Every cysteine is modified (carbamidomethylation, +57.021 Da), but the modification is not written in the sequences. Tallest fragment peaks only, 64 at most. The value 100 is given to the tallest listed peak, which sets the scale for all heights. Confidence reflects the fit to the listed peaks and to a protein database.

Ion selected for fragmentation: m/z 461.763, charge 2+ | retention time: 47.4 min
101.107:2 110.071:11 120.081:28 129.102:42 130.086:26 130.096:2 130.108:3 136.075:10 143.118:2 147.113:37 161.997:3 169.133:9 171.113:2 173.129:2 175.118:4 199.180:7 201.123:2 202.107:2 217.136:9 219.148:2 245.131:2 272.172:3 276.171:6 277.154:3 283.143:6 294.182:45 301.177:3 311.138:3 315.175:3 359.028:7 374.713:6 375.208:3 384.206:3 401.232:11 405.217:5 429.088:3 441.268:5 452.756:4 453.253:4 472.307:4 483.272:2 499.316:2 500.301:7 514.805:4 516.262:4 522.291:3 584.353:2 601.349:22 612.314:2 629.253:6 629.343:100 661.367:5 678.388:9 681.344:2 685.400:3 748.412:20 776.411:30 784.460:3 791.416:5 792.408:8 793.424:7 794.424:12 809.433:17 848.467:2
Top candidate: LMRVEFK (99%)
PTMs: none; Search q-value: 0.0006; Peptide ends: one end was not made by the enzyme; Order not shown by the fragments: none
Explained peaks: b5 (629.343) | y2 (294.182) | y1-H2O (129.102) | y1 (147.113) | b6 (776.411) | immonium F (120.081) | y1-NH3 (130.086) | a5 (601.349) | a6 (748.412) | y6 (809.433) | b3 (401.232) | y5 (678.388) | a2 (217.136) | y6-NH3 (792.408) | b4 (500.301) | y2-H2O (276.171) | y5-NH3 (661.367) | y6-H2O (791.416) | y6^2 (405.217) | a4 (472.307) | prec-NH3^2 (453.253) | prec-H2O^2 (452.756) | MRVE internal (516.262) | b3-NH3 (384.206) | y4 (522.291) | y2-NH3 (277.154) | b5^2 (315.175) | b4-NH3 (483.272) | b2 (245.131) | b5-NH3 (612.314) | immonium K (101.107)

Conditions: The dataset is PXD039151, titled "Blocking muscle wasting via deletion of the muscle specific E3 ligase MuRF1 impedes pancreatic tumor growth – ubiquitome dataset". Species sampled: Mus musculus. Sample conditions: material: tibialis anterior muscle (pooled); extract: diGly (K-ε-GG) ubiquitin remnant peptide enrichment. Peptides were generated by digestion with trypsin. Spectra were acquired by HCD fragmentation; the instrument was Orbitrap Fusion Lumos.